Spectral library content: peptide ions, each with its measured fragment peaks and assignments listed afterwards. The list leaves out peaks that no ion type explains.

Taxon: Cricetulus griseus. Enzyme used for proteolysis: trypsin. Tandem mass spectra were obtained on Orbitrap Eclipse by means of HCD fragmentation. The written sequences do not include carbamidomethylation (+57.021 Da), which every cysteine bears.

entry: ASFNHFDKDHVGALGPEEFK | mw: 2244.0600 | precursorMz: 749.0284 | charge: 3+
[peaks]
pic 1199.520 intensité 45 [b10]
pic 1062.463 intensité 66 [b9]
pic 1049.983 intensité 58 [b19^2]
pic 1046.551 intensité 261 [y10]
pic 976.450 intensité 243 [b18^2]
pic 970.468 intensité 72 [y17^2]
pic 967.944 intensité 78 [b18-17^2]
pic 967.448 intensité 41 [b18-18^2]
pic 947.483 intensité 999 [y9]
pic 912.432 intensité 136 [b17^2 isotope]
pic 911.930 intensité 100 [b17^2]
pic 902.917 intensité 67 [b17-18^2]
pic 890.459 intensité 108 [y8]
pic 844.917 intensité 127 [y15^2]
pic 819.425 intensité 182 [y7]
pic 819.341 intensité 100 [b7]
pic 798.881 intensité 157 [b15^2]
pic 770.371 intensité 159 [b14^2]
pic 761.861 intensité 44 [b14-17^2]
pic 761.367 intensité 29 [b14-18^2]
pic 743.357 intensité 343 [precursor-17^3]
pic 743.024 intensité 216 [precursor-18^3]
pic 725.348 intensité 58 [y19^3]
pic 713.829 intensité 115 [b13^2]
pic 706.340 intensité 328 [y6]
pic 704.316 intensité 70 [b6]
pic 696.338 intensité 67 [y18^3]
pic 678.311 intensité 84 [b12^2]
pic 649.800 intensité 492 [b11^2]
pic 649.320 intensité 140 [y5]
pic 647.315 intensité 52 [y17^3]
pic 641.292 intensité 101 [b11-17^2]
pic 640.795 intensité 96 [b11-18^2]
pic 600.266 intensité 280 [b10^2]
pic 592.310 intensité 74 [y11^2]
pic 591.758 intensité 72 [b10-17^2]
pic 591.261 intensité 59 [b10-18^2]
pic 557.248 intensité 121 [b5]
pic 529.253 intensité 98 [a5]
pic 423.224 intensité 78 [y3]
pic 420.188 intensité 35 [b4]
pic 413.167 intensité 39 [int(GPEE)]
pic 405.214 intensité 54 [y3-18]
pic 356.146 intensité 65 [int(PEE)]
pic 294.181 intensité 322 [y2]
pic 288.135 intensité 63 [b3-18]
pic 262.118 intensité 38 [int(FN)]
pic 242.150 intensité 38 [int(GAL)]
pic 237.135 intensité 36 [int(HV)]
pic 227.103 intensité 42 [int(PE)]
pic 209.140 intensité 31 [int(HV-28)]
pic 159.076 intensité 30 [b2]
$$$$
Reliability: 99%

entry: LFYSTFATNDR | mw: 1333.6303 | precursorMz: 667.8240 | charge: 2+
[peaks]
pic 1074.487 intensité 999 [y9]
pic 1056.476 intensité 57 [y9-18]
pic 911.423 intensité 744 [y8]
pic 824.391 intensité 377 [y7]
pic 723.344 intensité 486 [y6]
pic 576.276 intensité 352 [y5]
pic 505.238 intensité 185 [y4]
pic 424.223 intensité 75 [b3]
pic 403.695 intensité 66 [y7-18^2]
pic 261.160 intensité 546 [b2]
pic 233.165 intensité 785 [a2]
pic 175.119 intensité 291 [y1]
pic 136.076 intensité 411 [immonium Y]
pic 120.081 intensité 473 [immonium F]
$$$$
Reliability: 99%